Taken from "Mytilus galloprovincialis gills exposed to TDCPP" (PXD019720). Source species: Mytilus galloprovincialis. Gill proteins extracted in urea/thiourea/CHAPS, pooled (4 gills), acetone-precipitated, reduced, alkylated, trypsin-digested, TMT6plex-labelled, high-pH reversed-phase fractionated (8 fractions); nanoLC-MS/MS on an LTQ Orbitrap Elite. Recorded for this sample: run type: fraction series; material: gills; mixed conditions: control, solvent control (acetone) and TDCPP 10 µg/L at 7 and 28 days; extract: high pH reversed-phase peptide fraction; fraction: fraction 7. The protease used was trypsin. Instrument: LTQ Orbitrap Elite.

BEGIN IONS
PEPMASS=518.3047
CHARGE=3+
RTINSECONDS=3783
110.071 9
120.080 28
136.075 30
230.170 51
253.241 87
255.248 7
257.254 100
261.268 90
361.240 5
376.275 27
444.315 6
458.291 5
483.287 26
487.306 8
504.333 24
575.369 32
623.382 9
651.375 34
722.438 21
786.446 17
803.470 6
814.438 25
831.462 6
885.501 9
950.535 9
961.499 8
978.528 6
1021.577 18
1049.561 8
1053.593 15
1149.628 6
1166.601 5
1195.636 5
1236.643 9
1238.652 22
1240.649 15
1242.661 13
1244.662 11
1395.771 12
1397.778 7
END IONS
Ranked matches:
#1 (tmt)-NRPAYFAQK(tmt), almost certain
Mods: a TMT 6/10/11-plex tag on the N-terminus and a TMT 6/10/11-plex tag on K9
Chemical formula: C66[13C]8H115N17[15N]2O17
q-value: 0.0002
Species: Mytilus galloprovincialis
Precursor neutral mass: 1551.892 Da
Residues the ladder does not order: N1-R2, P3-A4
Ion assignments: 376.275 (y1), 504.333 (y2), 575.369 (y3), 722.438 (y4), 885.501 (y5), 1053.593 (y7), 831.462 (b5), 978.528 (b6), 1049.561 (b7), 487.306 (y2-NH3), 483.287 (b2-NH3), 651.375 (b4-NH3), 814.438 (b5-NH3), 961.499 (b6-NH3), 803.470 (a5), 950.535 (a6), 1021.577 (a7), 120.080 (immonium F), 136.075 (immonium Y), 230.170 (cleaved tag)